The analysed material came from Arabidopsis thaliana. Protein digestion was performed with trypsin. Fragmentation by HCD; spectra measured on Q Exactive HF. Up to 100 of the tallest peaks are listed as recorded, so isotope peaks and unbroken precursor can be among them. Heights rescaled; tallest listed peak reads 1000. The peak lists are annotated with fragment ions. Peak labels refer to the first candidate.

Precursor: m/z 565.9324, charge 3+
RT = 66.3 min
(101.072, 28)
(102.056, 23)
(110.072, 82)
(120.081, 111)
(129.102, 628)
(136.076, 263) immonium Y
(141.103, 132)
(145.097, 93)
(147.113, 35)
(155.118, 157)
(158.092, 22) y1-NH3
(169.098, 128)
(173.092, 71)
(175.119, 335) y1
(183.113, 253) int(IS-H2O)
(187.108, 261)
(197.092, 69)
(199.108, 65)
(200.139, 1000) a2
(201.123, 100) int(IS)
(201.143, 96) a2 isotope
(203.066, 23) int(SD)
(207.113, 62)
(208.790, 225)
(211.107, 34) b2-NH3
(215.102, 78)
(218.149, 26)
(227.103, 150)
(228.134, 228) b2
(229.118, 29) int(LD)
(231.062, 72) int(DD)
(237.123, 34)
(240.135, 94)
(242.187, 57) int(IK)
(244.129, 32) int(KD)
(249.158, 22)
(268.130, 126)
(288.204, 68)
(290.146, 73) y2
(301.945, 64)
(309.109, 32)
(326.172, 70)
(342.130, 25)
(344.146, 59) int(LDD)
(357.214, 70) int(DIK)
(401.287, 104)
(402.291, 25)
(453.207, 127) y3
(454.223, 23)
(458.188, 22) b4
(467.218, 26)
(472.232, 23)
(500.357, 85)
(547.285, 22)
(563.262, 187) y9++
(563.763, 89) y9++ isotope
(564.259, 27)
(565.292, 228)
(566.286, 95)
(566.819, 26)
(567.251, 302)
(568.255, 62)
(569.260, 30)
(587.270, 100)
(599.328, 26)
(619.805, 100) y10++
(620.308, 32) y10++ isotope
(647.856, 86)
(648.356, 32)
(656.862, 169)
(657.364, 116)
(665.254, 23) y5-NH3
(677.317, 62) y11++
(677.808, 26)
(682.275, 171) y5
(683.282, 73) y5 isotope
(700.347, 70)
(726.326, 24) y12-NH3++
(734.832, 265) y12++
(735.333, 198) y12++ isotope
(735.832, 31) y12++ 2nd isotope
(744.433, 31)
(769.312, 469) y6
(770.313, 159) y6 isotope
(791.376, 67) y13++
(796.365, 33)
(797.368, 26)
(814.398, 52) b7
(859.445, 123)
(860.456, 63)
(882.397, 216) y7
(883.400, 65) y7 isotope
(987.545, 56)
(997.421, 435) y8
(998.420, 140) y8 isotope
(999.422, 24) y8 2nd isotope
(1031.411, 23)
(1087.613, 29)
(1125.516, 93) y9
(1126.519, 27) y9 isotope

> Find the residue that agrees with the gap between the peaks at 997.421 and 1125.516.
A difference of 128.095 is observed; it matches lysine (K), residue mass 128.095.

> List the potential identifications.
NLDDIKDISDNYDR, probability 99%